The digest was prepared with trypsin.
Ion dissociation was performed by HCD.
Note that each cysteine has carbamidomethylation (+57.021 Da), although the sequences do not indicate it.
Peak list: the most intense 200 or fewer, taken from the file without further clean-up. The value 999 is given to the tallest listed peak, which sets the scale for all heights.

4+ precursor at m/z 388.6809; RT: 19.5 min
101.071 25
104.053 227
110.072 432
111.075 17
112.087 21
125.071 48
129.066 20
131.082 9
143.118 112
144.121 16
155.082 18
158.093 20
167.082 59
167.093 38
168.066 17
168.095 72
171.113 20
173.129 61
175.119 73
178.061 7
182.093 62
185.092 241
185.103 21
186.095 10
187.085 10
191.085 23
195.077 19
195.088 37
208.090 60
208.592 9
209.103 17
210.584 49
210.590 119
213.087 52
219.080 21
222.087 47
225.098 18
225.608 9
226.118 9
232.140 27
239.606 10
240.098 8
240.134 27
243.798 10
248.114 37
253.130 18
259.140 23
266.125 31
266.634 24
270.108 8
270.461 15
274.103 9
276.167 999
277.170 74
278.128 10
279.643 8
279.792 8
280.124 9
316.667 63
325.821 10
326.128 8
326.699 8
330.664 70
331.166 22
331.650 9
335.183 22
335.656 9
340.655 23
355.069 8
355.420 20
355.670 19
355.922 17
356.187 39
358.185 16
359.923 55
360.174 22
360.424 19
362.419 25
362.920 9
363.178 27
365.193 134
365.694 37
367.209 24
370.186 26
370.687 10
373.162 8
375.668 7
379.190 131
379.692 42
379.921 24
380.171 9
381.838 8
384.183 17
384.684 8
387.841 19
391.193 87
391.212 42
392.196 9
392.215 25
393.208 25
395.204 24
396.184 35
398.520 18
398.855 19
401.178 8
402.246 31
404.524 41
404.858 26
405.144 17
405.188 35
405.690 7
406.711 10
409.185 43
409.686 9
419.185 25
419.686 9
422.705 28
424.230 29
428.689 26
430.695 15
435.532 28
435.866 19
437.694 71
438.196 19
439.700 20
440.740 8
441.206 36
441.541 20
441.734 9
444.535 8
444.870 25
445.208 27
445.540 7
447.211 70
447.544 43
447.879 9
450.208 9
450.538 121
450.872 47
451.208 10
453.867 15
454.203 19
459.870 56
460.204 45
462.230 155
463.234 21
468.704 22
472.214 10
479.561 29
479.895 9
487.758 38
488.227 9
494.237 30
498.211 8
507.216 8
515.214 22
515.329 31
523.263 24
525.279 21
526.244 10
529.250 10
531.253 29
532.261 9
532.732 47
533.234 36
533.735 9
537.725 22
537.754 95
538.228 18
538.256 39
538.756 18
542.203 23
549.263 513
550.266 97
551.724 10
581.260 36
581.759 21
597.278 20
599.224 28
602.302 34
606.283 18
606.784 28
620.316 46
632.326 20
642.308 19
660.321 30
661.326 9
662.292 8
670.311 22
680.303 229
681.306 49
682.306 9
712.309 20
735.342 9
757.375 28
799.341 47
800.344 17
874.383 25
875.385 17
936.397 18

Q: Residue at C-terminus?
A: Arginine (R)

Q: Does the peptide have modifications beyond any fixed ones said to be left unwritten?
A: No reportable modification.

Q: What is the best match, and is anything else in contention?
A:
1) DPGAHSLGHMSADTR - firm

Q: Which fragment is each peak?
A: [(101.07, "int. GA-CO"), (104.05, "imm. M"), (110.07, "imm. H"), (111.08, "imm. H M+1"), (112.09, "imm. R-NH3"), (129.07, "int. GA"), (143.12, "int. LG-CO"), (144.12, "int. LG-CO M+1"), (155.08, "int. PG"), (158.09, "y1-NH3"), (167.09, "int. GH-CO"), (171.11, "int. LG"), (175.12, "y1"), (185.09, "a2"), (186.10, "a2 M+1"), (191.09, "int. MS-CO"), (195.08, "b2-H2O"), (195.09, "int. GH"), (209.10, "int. AH"), (213.09, "b2"), (219.08, "int. MS"), (225.10, "int. HS"), (226.12, "int. PGA"), (239.61, "b5++"), (259.14, "y2-NH3"), (266.13, "int. GAH"), (270.11, "b3"), (274.10, "int. SAD"), (276.17, "y2"), (277.17, "y2 M+1"), (326.13, "int. GHM"), (331.65, "y6-H2O++"), (340.66, "y6++"), (359.92, "y14++++"), (360.17, "y14++++ M+1"), (360.42, "y14++++ M+2"), (363.18, "int. PGAH"), (391.19, "y3"), (392.20, "y3 M+1"), (395.20, "int. HSLG"), (404.52, "y11+++"), (404.86, "y11+++ M+1"), (405.14, "int. MSAD"), (405.19, "y11+++ M+2"), (409.19, "y7++"), (409.69, "y7++ M+1"), (428.69, "y8-H2O++"), (437.69, "y8++"), (438.20, "y8++ M+1"), (445.21, "y4-NH3"), (447.21, "y13+++"), (447.54, "y13+++ M+1"), (447.88, "y13+++ M+2"), (450.21, "int. PGAHS"), (459.87, "b14+++"), (460.20, "b14+++ M+1"), (462.23, "y4"), (463.23, "y4 M+1"), (479.56, "y14+++"), (479.90, "y14+++ M+1"), (494.24, "y9++"), (531.25, "y5-H2O"), (537.75, "y10++"), (538.26, "y10++ M+1"), (538.76, "y10++ M+2"), (549.26, "y5"), (550.27, "y5 M+1"), (581.26, "b12++"), (581.76, "b12++ M+1"), (597.28, "y11-H2O++"), (606.28, "y11++"), (662.29, "y6-H2O"), (670.31, "y13++"), (680.30, "y6"), (681.31, "y6 M+1"), (682.31, "y6 M+2"), (735.34, "b8"), (874.38, "y8"), (875.39, "y8 M+1")]